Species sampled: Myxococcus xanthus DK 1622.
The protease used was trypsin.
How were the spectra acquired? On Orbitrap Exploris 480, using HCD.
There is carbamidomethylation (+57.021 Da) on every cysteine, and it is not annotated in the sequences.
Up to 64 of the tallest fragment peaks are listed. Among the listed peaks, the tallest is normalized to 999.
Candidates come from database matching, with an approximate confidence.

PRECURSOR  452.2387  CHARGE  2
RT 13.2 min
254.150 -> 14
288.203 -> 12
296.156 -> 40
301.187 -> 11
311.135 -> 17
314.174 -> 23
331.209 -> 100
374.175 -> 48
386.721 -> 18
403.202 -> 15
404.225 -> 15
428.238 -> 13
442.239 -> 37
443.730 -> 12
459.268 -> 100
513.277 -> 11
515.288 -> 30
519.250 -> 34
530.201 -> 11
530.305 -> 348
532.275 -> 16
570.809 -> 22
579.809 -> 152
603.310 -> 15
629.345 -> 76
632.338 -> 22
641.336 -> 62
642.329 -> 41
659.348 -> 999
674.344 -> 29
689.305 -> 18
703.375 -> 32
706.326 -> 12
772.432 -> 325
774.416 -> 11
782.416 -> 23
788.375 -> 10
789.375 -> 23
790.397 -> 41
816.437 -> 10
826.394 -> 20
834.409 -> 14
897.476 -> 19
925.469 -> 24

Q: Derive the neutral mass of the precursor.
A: 902.463 Da; that is (m/z − 1.00728) times 2.

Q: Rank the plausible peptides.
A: MLEAQGVR
ID confidence: 0.99

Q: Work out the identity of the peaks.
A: 659.348 is y6, 530.305 is y5, 772.432 is y7, 459.268 is y4, 331.209 is y3, 641.336 is y6-H2O, 374.175 is b3, 442.239 is y4-NH3, 386.721 is y7(2+), 443.730 is precursor-NH3(2+), 513.277 is y5-NH3

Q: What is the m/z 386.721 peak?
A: The signal at m/z 386.721 is annotated y7(2+): the last 7 residues (LEAQGVR), charge 2+.

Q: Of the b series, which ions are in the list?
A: b3.

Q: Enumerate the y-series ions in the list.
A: y3, y4, y5, y6 and y7.

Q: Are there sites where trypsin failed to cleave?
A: Missed cleavages: none.